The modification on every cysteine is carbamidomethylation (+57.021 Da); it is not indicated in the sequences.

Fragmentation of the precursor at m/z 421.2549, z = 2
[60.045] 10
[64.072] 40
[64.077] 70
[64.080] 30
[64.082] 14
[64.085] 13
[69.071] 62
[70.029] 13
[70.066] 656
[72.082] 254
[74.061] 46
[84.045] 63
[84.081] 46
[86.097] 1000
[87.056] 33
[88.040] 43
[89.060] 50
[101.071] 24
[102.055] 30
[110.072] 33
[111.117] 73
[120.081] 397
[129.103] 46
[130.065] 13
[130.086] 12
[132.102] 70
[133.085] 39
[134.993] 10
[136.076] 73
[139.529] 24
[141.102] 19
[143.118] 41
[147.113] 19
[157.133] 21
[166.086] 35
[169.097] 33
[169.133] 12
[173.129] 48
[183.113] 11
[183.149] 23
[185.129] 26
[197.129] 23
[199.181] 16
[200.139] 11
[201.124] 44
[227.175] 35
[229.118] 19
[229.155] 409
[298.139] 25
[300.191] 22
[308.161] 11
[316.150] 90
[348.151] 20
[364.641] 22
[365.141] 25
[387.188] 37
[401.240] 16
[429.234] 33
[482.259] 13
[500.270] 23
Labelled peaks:
y1 132.102
y2 229.155
y3 300.191
b2 201.124
b3 316.150
b4 429.234
b2-H2O 183.113
b3-H2O 298.139
a2 173.129
a4 401.240
int AP-CO 141.102
int LA-CO 157.133
int AP 169.097
int LA 185.129
int LL-CO 199.181
int LL 227.175
int DL 229.118
immonium S 60.045
immonium P 70.066
immonium L/I 86.097
immonium D 88.040
Proposed sequence: LSDLLAPI
Confidence: 98%
Alternatives: none close
Mods: none
Elemental formula: C39H68N8O12
Monoisotopic mass: 840.4957 Da
Precursor mass error: -0.5 ppm
Share of listed intensity explained: 59%
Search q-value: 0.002
Protein's organism: Mus musculus

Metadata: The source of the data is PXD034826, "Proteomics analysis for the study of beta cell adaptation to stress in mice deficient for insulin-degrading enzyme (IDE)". The sample comes from Mus musculus. Conditions of this sample: strain: NOD; material: pancreatic islets. Cleavage enzyme: trypsin. Data acquired on timsTOF. Charge deconvolution was applied to those fragments whose charge was readable.